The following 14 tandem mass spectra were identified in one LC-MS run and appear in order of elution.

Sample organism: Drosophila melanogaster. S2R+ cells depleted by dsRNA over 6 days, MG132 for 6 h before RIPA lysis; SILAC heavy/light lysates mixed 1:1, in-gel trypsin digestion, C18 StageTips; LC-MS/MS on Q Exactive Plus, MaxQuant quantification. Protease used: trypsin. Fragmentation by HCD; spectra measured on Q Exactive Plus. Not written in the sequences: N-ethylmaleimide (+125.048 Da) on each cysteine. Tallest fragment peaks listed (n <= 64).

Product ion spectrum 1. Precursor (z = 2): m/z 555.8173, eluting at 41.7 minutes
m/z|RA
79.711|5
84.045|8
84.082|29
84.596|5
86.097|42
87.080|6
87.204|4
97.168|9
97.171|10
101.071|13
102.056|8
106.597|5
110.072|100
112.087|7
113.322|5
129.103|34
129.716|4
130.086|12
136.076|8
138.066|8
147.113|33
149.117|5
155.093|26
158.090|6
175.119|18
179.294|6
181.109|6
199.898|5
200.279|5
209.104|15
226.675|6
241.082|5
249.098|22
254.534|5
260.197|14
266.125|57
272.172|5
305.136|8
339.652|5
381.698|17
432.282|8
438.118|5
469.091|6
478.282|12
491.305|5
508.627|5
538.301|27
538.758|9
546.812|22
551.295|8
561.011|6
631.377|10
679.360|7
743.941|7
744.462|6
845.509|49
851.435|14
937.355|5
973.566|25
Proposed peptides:
- TNVHVGKDLK [90%]
Calculated mass: 1109.6193 Da; Cleavages seen: 3 of 9; Precursor neutral mass: 1109.620 Da; Residues whose order the peaks leave open: T1-V5, G6-D8
Fragment matches: 147.113 [y1], 260.197 [y2], 551.295 [b5], 851.435 [b8], 129.103 [y1-H2O], 130.086 [y1-NH3], 546.812 [precursor-H2O^2+], 84.082 [imm(K-NH3)], 86.097 [imm(L/I)], 110.072 [imm(H)]

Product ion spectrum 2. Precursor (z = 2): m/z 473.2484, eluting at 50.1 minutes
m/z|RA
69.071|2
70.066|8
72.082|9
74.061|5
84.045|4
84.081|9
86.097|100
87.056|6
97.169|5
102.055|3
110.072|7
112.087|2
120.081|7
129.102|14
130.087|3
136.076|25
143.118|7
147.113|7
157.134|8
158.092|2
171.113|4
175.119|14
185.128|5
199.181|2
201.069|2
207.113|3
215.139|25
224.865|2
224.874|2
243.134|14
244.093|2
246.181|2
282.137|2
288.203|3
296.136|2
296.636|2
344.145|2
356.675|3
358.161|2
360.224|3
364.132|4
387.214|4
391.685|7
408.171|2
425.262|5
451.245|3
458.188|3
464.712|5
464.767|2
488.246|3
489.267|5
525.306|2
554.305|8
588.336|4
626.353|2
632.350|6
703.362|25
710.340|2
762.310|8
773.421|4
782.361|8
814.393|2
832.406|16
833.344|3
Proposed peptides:
- IEDVENVK [99%]
Calculated mass: 944.4815 Da; Cleavages seen: 7 of 7; Precursor neutral mass: 944.482 Da; Residues whose order the peaks leave open: none
Fragment matches: 147.113 [y1], 246.181 [y2], 360.224 [y3], 489.267 [y4], 588.336 [y5], 703.362 [y6], 832.406 [y7], 243.134 [b2], 358.161 [b3], 129.102 [y1-H2O], 130.087 [y1-NH3], 814.393 [y7-H2O], 782.361 [b7-NH3], 215.139 [a2], 244.093 [int EN], 344.145 [int EDV], 458.188 [int DVEN], 72.082 [imm(V)], 84.045 [imm(E-H2O)], 84.081 [imm(K-NH3)], 86.097 [imm(L/I)], 87.056 [imm(N)], 102.055 [imm(E)]

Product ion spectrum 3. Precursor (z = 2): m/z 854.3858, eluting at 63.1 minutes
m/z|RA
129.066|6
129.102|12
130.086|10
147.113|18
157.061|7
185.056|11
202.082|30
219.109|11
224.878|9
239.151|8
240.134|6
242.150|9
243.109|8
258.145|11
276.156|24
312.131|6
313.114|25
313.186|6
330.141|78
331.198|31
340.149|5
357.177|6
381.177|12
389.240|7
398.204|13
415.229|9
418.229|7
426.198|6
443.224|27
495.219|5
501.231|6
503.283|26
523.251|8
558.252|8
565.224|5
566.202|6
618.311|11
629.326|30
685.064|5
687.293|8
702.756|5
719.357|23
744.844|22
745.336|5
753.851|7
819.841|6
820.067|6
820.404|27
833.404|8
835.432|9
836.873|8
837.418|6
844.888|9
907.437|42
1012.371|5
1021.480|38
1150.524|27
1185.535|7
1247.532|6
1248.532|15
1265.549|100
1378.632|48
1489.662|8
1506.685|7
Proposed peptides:
- SNQLDENSTTDNIEK [99%]
Calculated mass: 1706.7595 Da; Cleavages seen: 13 of 14; Precursor neutral mass: 1706.757 Da; Residues whose order the peaks leave open: S1-N2
Fragment matches: 147.113 [y1], 276.156 [y2], 389.240 [y3], 503.283 [y4], 618.311 [y5], 719.357 [y6], 820.404 [y7], 907.437 [y8], 1021.480 [y9], 1150.524 [y10], 1265.549 [y11], 1378.632 [y12], 1506.685 [y13], 753.851 [y13^2+], 202.082 [b2], 330.141 [b3], 443.224 [b4], 558.252 [b5], 687.293 [b6], 129.102 [y1-H2O], 130.086 [y1-NH3], 258.145 [y2-H2O], 1247.532 [y11-H2O], 1248.532 [y11-NH3], 1489.662 [y13-NH3], 744.844 [y13-H2O^2+], 745.336 [y13-NH3^2+], 185.056 [b2-NH3], 312.131 [b3-H2O], 313.114 [b3-NH3], 426.198 [b4-NH3], 415.229 [a4], 242.150 [int QL], 243.109 [int NQ], 357.177 [int QLD]

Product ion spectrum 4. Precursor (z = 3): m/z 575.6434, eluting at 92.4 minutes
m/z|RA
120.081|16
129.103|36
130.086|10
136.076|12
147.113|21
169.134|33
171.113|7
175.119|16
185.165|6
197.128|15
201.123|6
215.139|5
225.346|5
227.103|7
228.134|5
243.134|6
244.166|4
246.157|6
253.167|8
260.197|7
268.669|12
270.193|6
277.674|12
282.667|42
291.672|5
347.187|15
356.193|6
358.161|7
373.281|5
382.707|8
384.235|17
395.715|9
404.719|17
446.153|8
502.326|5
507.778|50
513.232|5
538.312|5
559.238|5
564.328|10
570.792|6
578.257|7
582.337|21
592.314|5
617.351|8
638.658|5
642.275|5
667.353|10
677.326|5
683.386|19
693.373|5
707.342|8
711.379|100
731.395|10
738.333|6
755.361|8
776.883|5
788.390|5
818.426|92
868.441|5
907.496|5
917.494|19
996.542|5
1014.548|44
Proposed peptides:
- IRNPTEPVSNDEIIK [99%]
Calculated mass: 1723.9105 Da; Cleavages seen: 12 of 14; Precursor neutral mass: 1723.908 Da; Residues whose order the peaks leave open: I1-R2, P4-T5
Fragment matches: 147.113 [y1], 260.197 [y2], 373.281 [y3], 502.326 [y4], 617.351 [y5], 731.395 [y6], 818.426 [y7], 917.494 [y8], 1014.548 [y9], 507.778 [y9^2+], 270.193 [b2], 384.235 [b3], 582.337 [b5], 291.672 [b5^2+], 711.379 [b6], 356.193 [b6^2+], 404.719 [b7^2+], 907.496 [b8], 129.103 [y1-H2O], 130.086 [y1-NH3], 996.542 [y9-H2O], 253.167 [b2-NH3], 564.328 [b5-H2O], 282.667 [b5-H2O^2+], 693.373 [b6-H2O], 347.187 [b6-H2O^2+], 395.715 [b7-H2O^2+], 683.386 [a6], 169.134 [int PV-CO], 197.128 [int PV], 215.139 [int EI-CO], 227.103 [int EP], 243.134 [int EI], 358.161 [int DEI], 446.153 [int SNDE], 513.232 [int PVSND], 642.275 [int PVSNDE]

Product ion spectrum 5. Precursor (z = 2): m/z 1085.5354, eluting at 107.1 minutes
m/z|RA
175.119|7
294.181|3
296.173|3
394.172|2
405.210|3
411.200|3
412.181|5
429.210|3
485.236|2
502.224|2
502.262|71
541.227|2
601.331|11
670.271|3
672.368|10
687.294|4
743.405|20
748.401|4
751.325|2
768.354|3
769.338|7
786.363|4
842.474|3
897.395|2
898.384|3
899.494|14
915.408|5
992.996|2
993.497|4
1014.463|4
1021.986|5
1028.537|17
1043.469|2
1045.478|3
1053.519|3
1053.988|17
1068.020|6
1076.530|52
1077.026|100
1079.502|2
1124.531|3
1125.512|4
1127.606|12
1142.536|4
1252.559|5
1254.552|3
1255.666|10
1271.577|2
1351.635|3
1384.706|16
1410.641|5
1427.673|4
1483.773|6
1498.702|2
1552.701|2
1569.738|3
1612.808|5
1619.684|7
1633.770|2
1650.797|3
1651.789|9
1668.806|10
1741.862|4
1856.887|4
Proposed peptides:
- QGKDEEVEQVEGVAAVPTER [99%]
Calculated mass: 2169.0550 Da; Cleavages seen: 17 of 19; Precursor neutral mass: 2169.056 Da; Residues whose order the peaks leave open: Q1-G2, T18-E19
Fragment matches: 175.119 [y1], 405.210 [y3], 502.262 [y4], 601.331 [y5], 672.368 [y6], 743.405 [y7], 842.474 [y8], 899.494 [y9], 1028.537 [y10], 1127.606 [y11], 1255.666 [y12], 1384.706 [y13], 1483.773 [y14], 1612.808 [y15], 1741.862 [y16], 1856.887 [y17], 992.996 [y18^2+], 429.210 [b4], 687.294 [b6], 786.363 [b7], 915.408 [b8], 1043.469 [b9], 1142.536 [b10], 1271.577 [b11], 1427.673 [b13], 1498.702 [b14], 1569.738 [b15], 1668.806 [b16], 485.236 [y4-NH3], 296.173 [b3-H2O], 411.200 [b4-H2O], 412.181 [b4-NH3], 541.227 [b5-NH3], 670.271 [b6-NH3], 768.354 [b7-H2O], 769.338 [b7-NH3], 897.395 [b8-H2O], 898.384 [b8-NH3], 1124.531 [b10-H2O], 1125.512 [b10-NH3], 1254.552 [b11-NH3], 1410.641 [b13-NH3], 1552.701 [b15-NH3], 1650.797 [b16-H2O], 1651.789 [b16-NH3], 1076.530 [precursor-H2O^2+], 1077.026 [precursor-NH3^2+], 993.497 [y18^2+ isotope]

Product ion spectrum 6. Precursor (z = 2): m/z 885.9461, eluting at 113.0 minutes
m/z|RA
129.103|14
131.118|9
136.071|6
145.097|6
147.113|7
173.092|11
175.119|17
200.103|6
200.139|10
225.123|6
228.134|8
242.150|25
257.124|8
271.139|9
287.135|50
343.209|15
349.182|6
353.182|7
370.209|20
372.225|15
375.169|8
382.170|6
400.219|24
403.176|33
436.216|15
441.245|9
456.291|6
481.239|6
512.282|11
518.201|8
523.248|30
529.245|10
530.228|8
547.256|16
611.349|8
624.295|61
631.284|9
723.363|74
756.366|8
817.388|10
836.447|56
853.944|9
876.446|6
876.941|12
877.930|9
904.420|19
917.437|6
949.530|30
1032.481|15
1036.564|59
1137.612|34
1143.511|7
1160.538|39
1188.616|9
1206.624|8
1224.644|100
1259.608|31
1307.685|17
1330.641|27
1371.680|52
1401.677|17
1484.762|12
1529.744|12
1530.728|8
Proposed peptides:
- TANLM[Oxidation]STSLIVTSSSSR [99%]
Calculated mass: 1769.8829 Da; Cleavages seen: 14 of 16; Precursor neutral mass: 1769.878 Da; Residues whose order the peaks leave open: T1-A2
Fragment matches: 175.119 [y1], 349.182 [y3], 436.216 [y4], 523.248 [y5], 624.295 [y6], 723.363 [y7], 836.447 [y8], 949.530 [y9], 1036.564 [y10], 1137.612 [y11], 1224.644 [y12], 1371.680 [y13], 1484.762 [y14], 173.092 [b2], 287.135 [b3], 400.219 [b4], 547.256 [b5], 1206.624 [y12-H2O], 1307.685 [y13-CH4SO], 529.245 [b5-H2O], 530.228 [b5-NH3], 917.437 [b9-H2O], 145.097 [a2], 372.225 [a4], 853.944 [precursor-CH4SO^2+], 876.941 [precursor-H2O^2+], 200.139 [int NL-CO], 228.134 [int NL], 375.169 [int NLM[Oxidation]]

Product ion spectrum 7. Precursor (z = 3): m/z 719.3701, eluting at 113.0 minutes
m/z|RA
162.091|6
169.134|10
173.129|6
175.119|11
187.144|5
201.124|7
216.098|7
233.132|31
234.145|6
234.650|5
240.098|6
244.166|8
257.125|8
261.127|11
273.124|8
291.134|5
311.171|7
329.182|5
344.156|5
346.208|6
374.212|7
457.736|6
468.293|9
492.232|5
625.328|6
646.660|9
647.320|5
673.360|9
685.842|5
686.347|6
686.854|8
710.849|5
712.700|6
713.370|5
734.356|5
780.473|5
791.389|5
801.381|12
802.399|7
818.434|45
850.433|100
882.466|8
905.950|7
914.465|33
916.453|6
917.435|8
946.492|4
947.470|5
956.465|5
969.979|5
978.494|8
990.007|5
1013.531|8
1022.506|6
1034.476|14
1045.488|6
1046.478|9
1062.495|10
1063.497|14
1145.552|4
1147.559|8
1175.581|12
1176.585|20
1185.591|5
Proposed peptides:
- LSQQPEQFRM[Oxidation]DALQPPVR [90%]
Calculated mass: 2155.0844 Da; Cleavages seen: 7 of 17; Precursor neutral mass: 2155.088 Da; Residues whose order the peaks leave open: L1-S2, P5-Q7, F8-D11, A12-Q14, P15-V17
Fragment matches: 175.119 [y1], 468.293 [y4], 234.650 [y4^2+], 780.473 [y7], 673.360 [y11^2+], 850.433 [y14^2+], 914.465 [y15^2+], 978.494 [y16^2+], 201.124 [b2], 329.182 [b3], 818.434 [y14-CH4SO^2+], 882.466 [y15-CH4SO^2+], 905.950 [y15-NH3^2+], 946.492 [y16-CH4SO^2+], 969.979 [y16-NH3^2+], 311.171 [b3-H2O], 173.129 [a2], 713.370 [precursor-H2O^3+], 344.156 [int SQQ]
Another precursor seems to contribute: M[Oxidation]AKPEEVLVVENENGEVVR [z=3] - 801.381 [b7], 916.453 [y8], 1013.531 [b9], 1045.488 [y9]

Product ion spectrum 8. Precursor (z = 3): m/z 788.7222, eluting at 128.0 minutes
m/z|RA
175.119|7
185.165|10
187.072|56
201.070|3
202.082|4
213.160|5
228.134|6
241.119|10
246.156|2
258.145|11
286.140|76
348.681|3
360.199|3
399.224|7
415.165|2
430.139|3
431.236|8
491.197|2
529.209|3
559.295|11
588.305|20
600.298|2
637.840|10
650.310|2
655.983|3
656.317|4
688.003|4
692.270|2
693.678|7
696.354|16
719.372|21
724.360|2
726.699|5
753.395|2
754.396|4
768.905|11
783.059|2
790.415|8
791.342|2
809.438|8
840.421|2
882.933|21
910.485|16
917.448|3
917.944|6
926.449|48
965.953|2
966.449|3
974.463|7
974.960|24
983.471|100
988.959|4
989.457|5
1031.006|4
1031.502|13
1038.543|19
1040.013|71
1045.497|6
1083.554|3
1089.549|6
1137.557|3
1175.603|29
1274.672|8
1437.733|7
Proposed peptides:
- DAVINSCVYVHQTLHQANAR [99%]
Calculated mass: 2363.1441 Da; Cleavages seen: 18 of 19; Precursor neutral mass: 2363.145 Da; Residues whose order the peaks leave open: D1-A2
Fragment matches: 175.119 [y1], 246.156 [y2], 360.199 [y3], 431.236 [y4], 559.295 [y5], 696.354 [y6], 348.681 [y6^2+], 809.438 [y7], 910.485 [y8], 1038.543 [y9], 1175.603 [y10], 588.305 [y10^2+], 1274.672 [y11], 637.840 [y11^2+], 1437.733 [y12], 719.372 [y12^2+], 768.905 [y13^2+], 882.933 [y14^2+], 926.449 [y15^2+], 983.471 [y16^2+], 1040.013 [y17^2+], 693.678 [y17^3+], 1089.549 [y18^2+], 726.699 [y18^3+], 187.072 [b2], 286.140 [b3], 399.224 [b4], 600.298 [b6], 917.448 [y15-H2O^2+], 917.944 [y15-NH3^2+], 974.463 [y16-H2O^2+], 974.960 [y16-NH3^2+], 1031.006 [y17-H2O^2+], 1031.502 [y17-NH3^2+], 258.145 [a3], 185.165 [int VI-CO], 202.082 [int NS], 213.160 [int VI], 228.134 [int IN], 415.165 [int SCV], 430.139 [int NSC], 491.197 [int CVY], 529.209 [int NSCV]

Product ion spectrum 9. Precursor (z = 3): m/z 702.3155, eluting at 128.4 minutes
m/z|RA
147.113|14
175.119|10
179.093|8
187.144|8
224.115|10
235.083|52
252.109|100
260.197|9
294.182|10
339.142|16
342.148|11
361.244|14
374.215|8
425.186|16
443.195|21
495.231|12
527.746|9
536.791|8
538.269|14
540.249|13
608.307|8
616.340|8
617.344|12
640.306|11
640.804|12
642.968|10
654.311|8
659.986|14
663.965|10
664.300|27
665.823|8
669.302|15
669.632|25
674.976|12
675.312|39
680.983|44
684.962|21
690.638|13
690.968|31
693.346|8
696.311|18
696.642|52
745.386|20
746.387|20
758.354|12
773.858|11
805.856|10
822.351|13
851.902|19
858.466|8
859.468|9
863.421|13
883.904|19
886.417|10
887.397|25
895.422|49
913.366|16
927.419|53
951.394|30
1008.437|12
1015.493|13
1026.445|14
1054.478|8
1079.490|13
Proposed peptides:
- NHSGVSEDSLKEFSM[Oxidation]M[Oxidation]FK [99%]
Calculated mass: 2103.9241 Da; Cleavages seen: 11 of 17; Precursor neutral mass: 2103.925 Da; Residues whose order the peaks leave open: G4-V5, S6-D8, F13-M16
Fragment matches: 147.113 [y1], 294.182 [y2], 822.351 [y6], 951.394 [y7], 1079.490 [y8], 540.249 [y8^2+], 640.306 [y10^2+], 805.856 [y13^2+], 883.904 [y15^2+], 927.419 [y16^2+], 664.300 [y17^3+], 252.109 [b2], 339.142 [b3], 495.231 [b5], 913.366 [b9], 1026.445 [b10], 758.354 [y6-CH4SO], 887.397 [y7-CH4SO], 1015.493 [y8-CH4SO], 608.307 [y10-CH4SO^2+], 773.858 [y13-CH4SO^2+], 851.902 [y15-CH4SO^2+], 895.422 [y16-CH4SO^2+], 235.083 [b2-NH3], 1008.437 [b10-H2O], 224.115 [a2], 680.983 [precursor-CH4SO^3+], 696.311 [precursor-H2O^3+], 696.642 [precursor-NH3^3+], 640.804 [y10^2+ isotope]

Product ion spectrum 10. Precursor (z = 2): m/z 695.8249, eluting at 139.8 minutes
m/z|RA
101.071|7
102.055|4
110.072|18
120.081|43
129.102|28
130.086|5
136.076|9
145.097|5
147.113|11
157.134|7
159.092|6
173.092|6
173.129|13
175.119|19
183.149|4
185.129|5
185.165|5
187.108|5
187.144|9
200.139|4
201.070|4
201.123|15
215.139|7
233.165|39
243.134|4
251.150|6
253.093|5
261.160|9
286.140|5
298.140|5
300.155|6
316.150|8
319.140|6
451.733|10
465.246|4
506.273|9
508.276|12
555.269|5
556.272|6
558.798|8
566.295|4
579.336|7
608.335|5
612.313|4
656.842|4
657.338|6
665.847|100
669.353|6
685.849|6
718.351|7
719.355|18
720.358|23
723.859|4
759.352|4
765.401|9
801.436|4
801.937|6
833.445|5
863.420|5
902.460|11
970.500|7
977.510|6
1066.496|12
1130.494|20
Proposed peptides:
- FLGDAQM[Oxidation]FGNFK [90%]
Calculated mass: 1389.6387 Da; Cleavages seen: 5 of 11; Precursor neutral mass: 1389.635 Da; Residues whose order the peaks leave open: F1-L2, G3-Q6, G9-F11
Fragment matches: 147.113 [y1], 465.246 [y4], 612.313 [y5], 759.352 [y6], 1130.494 [y10], 261.160 [b2], 129.102 [y1-H2O], 130.086 [y1-NH3], 1066.496 [y10-CH4SO], 233.165 [a2], 286.140 [int LGD], 319.140 [int FGN], 101.071 [imm(Q)], 120.081 [imm(F)]

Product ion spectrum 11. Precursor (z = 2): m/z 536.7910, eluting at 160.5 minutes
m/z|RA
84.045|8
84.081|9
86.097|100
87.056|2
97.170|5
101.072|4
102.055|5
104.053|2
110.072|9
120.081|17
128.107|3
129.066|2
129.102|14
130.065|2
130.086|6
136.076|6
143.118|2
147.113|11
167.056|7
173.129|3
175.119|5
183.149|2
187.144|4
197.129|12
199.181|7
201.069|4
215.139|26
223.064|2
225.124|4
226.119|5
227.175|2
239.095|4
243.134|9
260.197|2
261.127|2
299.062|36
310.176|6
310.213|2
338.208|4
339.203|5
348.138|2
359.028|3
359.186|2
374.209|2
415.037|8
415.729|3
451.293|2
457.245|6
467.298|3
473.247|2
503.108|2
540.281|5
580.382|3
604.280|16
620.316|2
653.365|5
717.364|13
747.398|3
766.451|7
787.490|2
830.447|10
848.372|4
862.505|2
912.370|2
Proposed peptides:
- ELLIM[Oxidation]FYK [99%]
Calculated mass: 1071.5675 Da; Cleavages seen: 6 of 7; Precursor neutral mass: 1071.567 Da; Residues whose order the peaks leave open: E1-L2
Fragment matches: 147.113 [y1], 310.176 [y2], 457.245 [y3], 604.280 [y4], 717.364 [y5], 359.186 [y5^2+], 830.447 [y6], 415.729 [y6^2+], 243.134 [b2], 129.102 [y1-H2O], 130.086 [y1-NH3], 540.281 [y4-CH4SO], 653.365 [y5-CH4SO], 766.451 [y6-CH4SO], 225.124 [b2-H2O], 338.208 [b3-H2O], 451.293 [b4-H2O], 102.055 [a1], 215.139 [a2], 199.181 [int LL-CO], 227.175 [int LL], 261.127 [int IM[Oxidation]], 374.209 [int LIM[Oxidation]], 84.045 [imm(E-H2O)], 84.081 [imm(K-NH3)], 86.097 [imm(L/I)], 104.053 [imm(M)], 120.081 [imm(F)], 136.076 [imm(Y)]

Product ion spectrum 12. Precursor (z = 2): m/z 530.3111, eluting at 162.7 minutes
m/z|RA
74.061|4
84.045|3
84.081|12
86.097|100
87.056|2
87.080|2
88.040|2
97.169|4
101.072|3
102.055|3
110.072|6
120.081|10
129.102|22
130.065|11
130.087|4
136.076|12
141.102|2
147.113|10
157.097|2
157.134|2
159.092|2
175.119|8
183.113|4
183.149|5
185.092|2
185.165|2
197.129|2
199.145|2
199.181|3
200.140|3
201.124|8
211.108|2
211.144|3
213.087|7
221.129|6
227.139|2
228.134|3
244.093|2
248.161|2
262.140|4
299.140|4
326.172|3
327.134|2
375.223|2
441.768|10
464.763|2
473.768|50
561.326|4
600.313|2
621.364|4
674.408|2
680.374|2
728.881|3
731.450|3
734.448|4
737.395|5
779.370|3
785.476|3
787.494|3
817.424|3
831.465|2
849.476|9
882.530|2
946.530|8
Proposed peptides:
- IPDILM[Oxidation]LTK [99%]
Calculated mass: 1058.6046 Da; Cleavages seen: 6 of 8; Precursor neutral mass: 1058.608 Da; Residues whose order the peaks leave open: L5-L7
Fragment matches: 147.113 [y1], 248.161 [y2], 621.364 [y5], 734.448 [y6], 849.476 [y7], 946.530 [y8], 473.768 [y8^2+], 211.144 [b2], 326.172 [b3], 129.102 [y1-H2O], 130.087 [y1-NH3], 785.476 [y7-CH4SO], 831.465 [y7-H2O], 882.530 [y8-CH4SO], 441.768 [y8-CH4SO^2+], 464.763 [y8-H2O^2+], 183.149 [a2], 185.092 [int PD-CO], 213.087 [int PD], 74.061 [imm(T)], 84.081 [imm(K-NH3)], 86.097 [imm(L/I)], 88.040 [imm(D)]

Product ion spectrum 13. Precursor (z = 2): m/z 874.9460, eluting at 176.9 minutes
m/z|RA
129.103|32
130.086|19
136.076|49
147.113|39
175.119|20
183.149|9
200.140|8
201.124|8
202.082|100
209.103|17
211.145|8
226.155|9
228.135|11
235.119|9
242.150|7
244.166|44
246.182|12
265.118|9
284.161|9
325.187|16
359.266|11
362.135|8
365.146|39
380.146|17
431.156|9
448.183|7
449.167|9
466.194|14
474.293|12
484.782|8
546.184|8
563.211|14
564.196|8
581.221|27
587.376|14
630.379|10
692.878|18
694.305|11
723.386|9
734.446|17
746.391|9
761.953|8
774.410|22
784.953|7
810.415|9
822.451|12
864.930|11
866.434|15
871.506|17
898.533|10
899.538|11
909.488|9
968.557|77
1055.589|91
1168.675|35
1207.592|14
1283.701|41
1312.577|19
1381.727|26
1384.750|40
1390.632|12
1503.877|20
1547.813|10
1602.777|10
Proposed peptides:
- SNYTDISPHFLDLVK [99%]
Calculated mass: 1747.8781 Da; Cleavages seen: 13 of 14; Precursor neutral mass: 1747.877 Da; Residues whose order the peaks leave open: S1-N2
Fragment matches: 147.113 [y1], 246.182 [y2], 359.266 [y3], 474.293 [y4], 587.376 [y5], 734.446 [y6], 871.506 [y7], 968.557 [y8], 484.782 [y8^2+], 1055.589 [y9], 1168.675 [y10], 1283.701 [y11], 1384.750 [y12], 692.878 [y12^2+], 1547.813 [y13], 774.410 [y13^2+], 202.082 [b2], 365.146 [b3], 466.194 [b4], 581.221 [b5], 694.305 [b6], 1390.632 [b12], 1602.777 [b14], 129.103 [y1-H2O], 130.086 [y1-NH3], 448.183 [b4-H2O], 449.167 [b4-NH3], 563.211 [b5-H2O], 564.196 [b5-NH3], 866.434 [precursor-NH3^2+], 201.124 [int IS], 235.119 [int PH], 265.118 [int YT], 362.135 [int YTD-H2O], 380.146 [int YTD], 723.386 [int PHFLDL], 136.076 [imm(Y)]

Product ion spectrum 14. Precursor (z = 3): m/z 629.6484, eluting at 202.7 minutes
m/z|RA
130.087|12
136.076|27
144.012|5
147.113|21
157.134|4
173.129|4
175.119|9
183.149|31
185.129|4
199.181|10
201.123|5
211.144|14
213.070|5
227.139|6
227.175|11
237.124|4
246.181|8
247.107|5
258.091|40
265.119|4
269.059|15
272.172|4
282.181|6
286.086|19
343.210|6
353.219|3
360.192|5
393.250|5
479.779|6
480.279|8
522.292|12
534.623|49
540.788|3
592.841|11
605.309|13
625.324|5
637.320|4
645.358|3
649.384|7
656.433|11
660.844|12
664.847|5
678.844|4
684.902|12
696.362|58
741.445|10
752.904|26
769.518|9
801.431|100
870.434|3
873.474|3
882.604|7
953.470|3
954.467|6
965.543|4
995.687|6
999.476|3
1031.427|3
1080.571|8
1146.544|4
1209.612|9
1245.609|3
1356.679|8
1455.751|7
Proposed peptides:
- GCPLAAVERLDDEFVK [99%]
Calculated mass: 1885.9244 Da; Cleavages seen: 10 of 15; Precursor neutral mass: 1885.923 Da; Residues whose order the peaks leave open: G1-C2, V7-D11
Fragment matches: 147.113 [y1], 246.181 [y2], 393.250 [y3], 522.292 [y4], 637.320 [y5], 625.324 [y10^2+], 660.844 [y11^2+], 696.362 [y12^2+], 752.904 [y13^2+], 801.431 [y14^2+], 534.623 [y14^3+], 286.086 [b2], 130.087 [y1-NH3], 258.091 [a2], 157.134 [int LA-CO], 183.149 [int PL-CO], 185.129 [int LA], 211.144 [int PL], 282.181 [int PLA], 353.219 [int PLAA]